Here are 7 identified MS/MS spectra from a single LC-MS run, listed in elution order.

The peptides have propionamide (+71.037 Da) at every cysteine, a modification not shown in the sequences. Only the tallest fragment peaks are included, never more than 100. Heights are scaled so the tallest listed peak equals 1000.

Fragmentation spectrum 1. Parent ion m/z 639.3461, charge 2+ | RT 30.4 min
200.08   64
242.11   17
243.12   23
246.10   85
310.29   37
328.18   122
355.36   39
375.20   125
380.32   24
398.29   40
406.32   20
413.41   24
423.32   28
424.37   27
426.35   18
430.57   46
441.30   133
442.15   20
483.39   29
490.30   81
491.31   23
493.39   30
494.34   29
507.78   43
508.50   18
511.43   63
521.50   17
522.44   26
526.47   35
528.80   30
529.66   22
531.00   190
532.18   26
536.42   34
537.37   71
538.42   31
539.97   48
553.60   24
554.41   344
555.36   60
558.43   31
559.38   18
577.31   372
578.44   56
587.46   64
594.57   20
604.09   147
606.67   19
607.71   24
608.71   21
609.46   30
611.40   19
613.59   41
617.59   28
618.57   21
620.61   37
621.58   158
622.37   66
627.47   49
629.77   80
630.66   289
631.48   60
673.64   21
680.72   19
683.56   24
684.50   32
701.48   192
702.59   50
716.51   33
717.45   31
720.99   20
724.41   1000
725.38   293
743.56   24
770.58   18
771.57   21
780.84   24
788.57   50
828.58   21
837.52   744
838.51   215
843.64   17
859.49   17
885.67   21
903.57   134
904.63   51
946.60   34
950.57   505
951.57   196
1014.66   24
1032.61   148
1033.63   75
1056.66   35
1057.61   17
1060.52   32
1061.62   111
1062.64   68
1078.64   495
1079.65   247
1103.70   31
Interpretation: AKQLLFSDEAR [very high]
Annotated peaks: {"724.41": "y(6)", "837.52": "y(7)", "950.57": "y(8)", "1078.64": "y(9)", "577.31": "y(5)", "554.41": "b(5)", "725.38": "y(6) iso1", "630.66": "parent-H2O^2", "1079.65": "y(9) iso1", "838.51": "y(7) iso1", "951.57": "y(8) iso1", "701.48": "b(6)", "531.00": "y(9)-H2O^2", "1032.61": "b(9)", "604.09": "y(10)^2", "903.57": "b(8)", "441.30": "b(4)", "375.20": "y(3)", "328.18": "b(3)", "1061.62": "y(9)-NH3", "246.10": "y(2)", "490.30": "y(4)", "1033.63": "b(9) iso1", "537.37": "b(5)-NH3", "1062.64": "y(9)-NH3 iso1", "555.36": "b(5) iso1", "578.44": "y(5) iso1", "904.63": "b(8) iso1", "702.59": "b(6) iso1", "788.57": "b(7)", "310.29": "b(3)-H2O", "526.47": "a(5)", "536.42": "b(5)-H2O", "1060.52": "y(9)-H2O", "684.50": "b(6)-NH3", "1103.70": "b(10)", "538.42": "b(5)-NH3 iso1", "423.32": "b(4)-H2O", "413.41": "a(4)", "1014.66": "b(9)-H2O", "683.56": "b(6)-H2O", "491.31": "y(4) iso1", "771.57": "b(7)-NH3", "442.15": "b(4) iso1"}

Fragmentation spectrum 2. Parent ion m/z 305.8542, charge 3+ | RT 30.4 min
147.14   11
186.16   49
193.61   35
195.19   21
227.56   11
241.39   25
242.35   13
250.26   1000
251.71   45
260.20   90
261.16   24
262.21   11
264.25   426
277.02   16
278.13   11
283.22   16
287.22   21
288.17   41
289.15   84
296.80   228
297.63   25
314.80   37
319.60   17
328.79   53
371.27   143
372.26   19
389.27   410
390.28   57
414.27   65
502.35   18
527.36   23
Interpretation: GKDLLELK [very high]
Annotated peaks: {"264.25": "b(5)^2", "389.27": "y(3)", "371.27": "y(3)-H2O", "260.20": "y(2)", "414.27": "b(4)", "390.28": "y(3) iso1", "328.79": "b(6)^2", "186.16": "b(2)", "251.71": "y(4)^2", "527.36": "b(5)", "195.19": "y(3)^2", "372.26": "y(3)-H2O iso1", "502.35": "y(4)"}

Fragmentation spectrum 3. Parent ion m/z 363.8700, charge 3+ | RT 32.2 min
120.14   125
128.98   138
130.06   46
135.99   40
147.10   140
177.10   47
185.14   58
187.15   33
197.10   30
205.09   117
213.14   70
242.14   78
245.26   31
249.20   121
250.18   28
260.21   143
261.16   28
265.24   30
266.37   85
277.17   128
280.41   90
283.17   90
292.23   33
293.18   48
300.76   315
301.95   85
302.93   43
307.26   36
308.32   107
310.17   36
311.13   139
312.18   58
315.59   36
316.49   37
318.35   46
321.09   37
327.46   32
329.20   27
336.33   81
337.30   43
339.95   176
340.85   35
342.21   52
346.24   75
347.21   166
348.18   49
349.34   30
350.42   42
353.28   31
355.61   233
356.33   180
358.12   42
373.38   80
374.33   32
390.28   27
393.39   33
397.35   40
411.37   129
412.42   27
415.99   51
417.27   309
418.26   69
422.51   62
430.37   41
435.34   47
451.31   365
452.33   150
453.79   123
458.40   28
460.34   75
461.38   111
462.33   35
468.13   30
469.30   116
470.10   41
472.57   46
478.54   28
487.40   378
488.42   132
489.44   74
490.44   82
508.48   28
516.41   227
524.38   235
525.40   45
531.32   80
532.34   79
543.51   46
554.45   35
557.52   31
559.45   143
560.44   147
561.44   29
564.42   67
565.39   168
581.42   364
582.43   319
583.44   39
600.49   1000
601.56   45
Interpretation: KMEAAADLLK [high]
Annotated peaks: {"356.33": "y(3)-NH3", "559.45": "y(5)", "260.21": "y(2) or b(2)", "147.10": "y(1)", "280.41": "y(5)^2", "266.37": "b(5)^2", "373.38": "y(3)", "531.32": "b(5)", "460.34": "b(4)"}

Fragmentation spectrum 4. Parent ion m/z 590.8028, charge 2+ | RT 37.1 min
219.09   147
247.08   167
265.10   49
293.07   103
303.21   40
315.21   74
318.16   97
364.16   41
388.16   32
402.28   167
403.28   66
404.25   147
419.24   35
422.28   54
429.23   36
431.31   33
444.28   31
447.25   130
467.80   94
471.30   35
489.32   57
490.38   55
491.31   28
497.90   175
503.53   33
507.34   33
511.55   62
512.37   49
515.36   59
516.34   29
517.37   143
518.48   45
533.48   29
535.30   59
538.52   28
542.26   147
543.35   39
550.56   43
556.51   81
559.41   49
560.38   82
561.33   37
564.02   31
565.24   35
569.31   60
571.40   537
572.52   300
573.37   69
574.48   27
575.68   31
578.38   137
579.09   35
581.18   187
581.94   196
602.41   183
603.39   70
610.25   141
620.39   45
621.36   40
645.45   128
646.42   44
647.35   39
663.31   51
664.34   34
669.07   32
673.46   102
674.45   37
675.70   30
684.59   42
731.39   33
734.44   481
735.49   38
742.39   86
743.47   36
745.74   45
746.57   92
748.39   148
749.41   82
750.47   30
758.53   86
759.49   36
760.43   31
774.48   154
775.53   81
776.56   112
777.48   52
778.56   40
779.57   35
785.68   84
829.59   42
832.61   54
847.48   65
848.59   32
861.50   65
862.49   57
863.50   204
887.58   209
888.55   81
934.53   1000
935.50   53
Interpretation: FVAEYPEVAR [very high]
Annotated peaks: {"934.53": "y(8)", "571.40": "y(5)", "734.44": "y(6)", "863.50": "y(7)", "581.94": "parent-H2O^2", "247.08": "b(2)", "517.37": "y(9)^2", "610.25": "b(5)", "447.25": "b(4)", "318.16": "b(3)", "467.80": "y(8)^2", "735.49": "y(6) iso1", "429.23": "b(4)-H2O", "419.24": "a(4)"}

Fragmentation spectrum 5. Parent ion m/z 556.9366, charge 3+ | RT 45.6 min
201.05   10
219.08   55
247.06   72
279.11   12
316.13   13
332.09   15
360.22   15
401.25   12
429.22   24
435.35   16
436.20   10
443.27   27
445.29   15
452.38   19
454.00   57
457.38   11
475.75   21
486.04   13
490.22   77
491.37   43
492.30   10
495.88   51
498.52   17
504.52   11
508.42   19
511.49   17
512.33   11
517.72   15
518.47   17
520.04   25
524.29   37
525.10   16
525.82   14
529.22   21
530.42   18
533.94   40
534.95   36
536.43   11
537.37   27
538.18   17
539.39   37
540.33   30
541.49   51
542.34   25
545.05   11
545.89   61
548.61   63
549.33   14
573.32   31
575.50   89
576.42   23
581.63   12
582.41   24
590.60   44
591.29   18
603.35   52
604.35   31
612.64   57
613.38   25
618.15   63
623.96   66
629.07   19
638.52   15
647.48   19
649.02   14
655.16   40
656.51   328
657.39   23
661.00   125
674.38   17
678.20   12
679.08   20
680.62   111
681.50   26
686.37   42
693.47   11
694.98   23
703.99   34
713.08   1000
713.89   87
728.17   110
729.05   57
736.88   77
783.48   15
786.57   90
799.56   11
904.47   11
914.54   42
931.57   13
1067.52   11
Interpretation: RGEFLANDYLGEER [high]
Annotated peaks: {"656.51": "b(6)-H2O", "728.17": "y(12)^2", "575.50": "a(5)"}

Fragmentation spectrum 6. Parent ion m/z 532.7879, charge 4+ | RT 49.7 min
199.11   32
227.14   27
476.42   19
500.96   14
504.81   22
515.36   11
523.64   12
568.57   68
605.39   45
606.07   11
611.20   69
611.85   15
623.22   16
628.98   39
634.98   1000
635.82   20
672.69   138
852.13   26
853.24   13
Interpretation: ILAQSDAVHLVMAPHADALR [high]
Annotated peaks: {"634.98": "y(18)^3", "672.69": "y(19)^3", "568.57": "y(16)^3", "199.11": "a(2)", "227.14": "b(2)", "852.13": "y(16)^2"}

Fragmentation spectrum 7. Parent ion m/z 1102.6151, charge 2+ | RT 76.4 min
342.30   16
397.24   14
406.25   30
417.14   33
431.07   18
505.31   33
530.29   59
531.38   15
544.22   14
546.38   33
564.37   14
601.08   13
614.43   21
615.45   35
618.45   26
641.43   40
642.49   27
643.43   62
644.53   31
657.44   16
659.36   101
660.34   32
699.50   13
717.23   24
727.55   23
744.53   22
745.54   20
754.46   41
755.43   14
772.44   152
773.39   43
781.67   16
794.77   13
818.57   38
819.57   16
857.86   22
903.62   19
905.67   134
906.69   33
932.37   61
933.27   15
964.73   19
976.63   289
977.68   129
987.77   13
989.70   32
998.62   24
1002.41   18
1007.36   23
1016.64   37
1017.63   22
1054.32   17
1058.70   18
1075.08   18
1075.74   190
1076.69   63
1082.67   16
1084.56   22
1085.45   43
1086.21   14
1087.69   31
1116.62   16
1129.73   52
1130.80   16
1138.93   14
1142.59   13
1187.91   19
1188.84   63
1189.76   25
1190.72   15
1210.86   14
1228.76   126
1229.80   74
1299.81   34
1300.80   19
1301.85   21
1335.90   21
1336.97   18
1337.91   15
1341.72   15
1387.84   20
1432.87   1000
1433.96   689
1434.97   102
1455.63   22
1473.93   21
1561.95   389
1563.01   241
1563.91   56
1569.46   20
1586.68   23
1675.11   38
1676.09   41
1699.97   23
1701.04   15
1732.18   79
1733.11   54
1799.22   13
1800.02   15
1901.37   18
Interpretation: LIDMGIEPFLVASSLIVTSAK [very high]
Annotated peaks: {"1432.87": "y(14)", "1433.96": "y(14) iso1", "1561.95": "y(15)", "976.63": "y(10)", "1563.01": "y(15) iso1", "1075.74": "y(11)", "772.44": "b(7)", "905.67": "y(9)", "977.68": "y(10) iso1", "1228.76": "b(11)", "659.36": "y(13)-H2O^2", "1732.18": "y(17)", "1229.80": "b(11) iso1", "1188.84": "y(12)", "1076.69": "y(11) iso1", "643.43": "b(6)", "530.29": "b(5)", "1733.11": "y(17) iso1", "1129.73": "b(10)", "773.39": "b(7) iso1", "1676.09": "y(16) iso1", "754.46": "b(7)-H2O", "818.57": "y(8)", "1675.11": "y(16)", "1016.64": "b(9)", "615.45": "a(6)", "1299.81": "b(12)", "906.69": "y(9) iso1", "505.31": "y(5)", "989.70": "y(19)^2", "644.53": "b(6) iso1", "406.25": "y(4)", "618.45": "y(6)", "1189.76": "y(12) iso1", "998.62": "b(9)-H2O", "717.23": "y(14)^2", "1699.97": "b(16)", "744.53": "a(7)", "1017.63": "b(9) iso1", "1335.90": "y(13)", "1473.93": "b(14)", "1300.80": "b(12) iso1", "1336.97": "y(13) iso1", "1130.80": "b(10) iso1", "819.57": "y(8) iso1", "531.38": "b(5) iso1", "1701.04": "b(16) iso1", "755.43": "b(7)-H2O iso1"}

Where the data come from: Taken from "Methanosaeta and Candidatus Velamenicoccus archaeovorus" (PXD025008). The protease used was trypsin. Setup: LTQ Orbitrap Velos, CID. Low-resolution MS/MS; allow 0.5 m/z on fragment masses.